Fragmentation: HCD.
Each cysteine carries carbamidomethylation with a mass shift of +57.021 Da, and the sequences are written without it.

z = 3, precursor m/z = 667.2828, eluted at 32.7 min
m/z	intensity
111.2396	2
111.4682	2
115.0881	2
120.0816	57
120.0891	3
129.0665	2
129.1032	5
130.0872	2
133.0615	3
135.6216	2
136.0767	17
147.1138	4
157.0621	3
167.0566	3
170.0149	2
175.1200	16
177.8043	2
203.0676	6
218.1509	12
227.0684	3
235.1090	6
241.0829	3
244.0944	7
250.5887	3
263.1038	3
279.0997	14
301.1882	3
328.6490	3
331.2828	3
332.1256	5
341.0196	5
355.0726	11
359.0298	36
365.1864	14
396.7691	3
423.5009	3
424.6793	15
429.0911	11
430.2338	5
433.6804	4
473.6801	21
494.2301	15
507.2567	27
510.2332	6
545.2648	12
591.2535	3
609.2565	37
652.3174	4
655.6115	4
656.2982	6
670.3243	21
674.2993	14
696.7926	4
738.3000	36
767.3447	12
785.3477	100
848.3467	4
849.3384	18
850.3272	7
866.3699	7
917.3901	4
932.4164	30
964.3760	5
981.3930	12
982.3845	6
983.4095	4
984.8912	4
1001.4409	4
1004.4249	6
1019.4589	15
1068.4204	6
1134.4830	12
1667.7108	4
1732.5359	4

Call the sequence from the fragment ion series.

Precursor record: m/z 667.2828 | charge 3+ | neutral mass 1998.827 Da.

y ions, from the C-terminus, starting at water plus a proton (19.018):
y1 147.1138: +128.0960 = K
y2 218.1509: +71.0371 = A
y3 365.1864: +147.0355 = M(+15.99)
y4 494.2301: +129.0437 = E
y5 609.2565: +115.0264 = D
y6 738.3000: +129.0435 = E
y7 866.3699: +128.0699 = Q
y8 981.3930: +115.0231 = D
y9 1068.4204: +87.0274 = S
From: last y ion; to: whole peptide (MH+); difference: 931.41 = a stretch that the mass alone does not identify

b ladder as read from the N-terminus, with a proton (1.007) as the base:
b 507.2567: +506.2494 = a stretch that the mass alone does not identify
b 670.3243: +163.0676 = Y
b 785.3477: +115.0234 = D
b 932.4164: +147.0687 = F
b 1019.4589: +87.0425 = S
b 1134.4830: +115.0241 = D

Sequence with mass gaps: [506.2494]YDFSDQEDEM[+15.9949]AK.

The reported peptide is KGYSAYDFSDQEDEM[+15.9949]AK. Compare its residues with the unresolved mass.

The gap of 506.2494 is KGYSA, calculated 506.249.
Peptide mass: 1998.815 Da (calculated).

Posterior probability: 99%
Ions assigned: {"120.0816": "Imm-F", "129.1032": "y1-H2O", "130.0872": "y1-NH3", "136.0767": "Imm-Y", "147.1138": "y1", "203.0676": "int(SD)", "218.1509": "y2", "235.1090": "int(AY)", "244.0944": "int(DQ)", "263.1038": "int(DF)", "279.0997": "int(YD)", "301.1882": "y3-CH4SO", "365.1864": "y3", "424.6793": "y7-H2O++", "430.2338": "y4-CH4SO", "433.6804": "y7++", "494.2301": "y4", "507.2567": "b5", "510.2332": "b9++", "591.2535": "y5-H2O", "609.2565": "y5", "652.3174": "b6-H2O", "670.3243": "b6", "674.2993": "y6-CH4SO", "738.3000": "y6", "767.3447": "b7-H2O", "785.3477": "b7", "848.3467": "y7-H2O", "849.3384": "y7-NH3", "866.3699": "y7", "917.3901": "y8-CH4SO", "932.4164": "b8", "981.3930": "y8", "1001.4409": "b9-H2O", "1004.4249": "y9-CH4SO", "1019.4589": "b9", "1068.4204": "y9", "1134.4830": "b10"}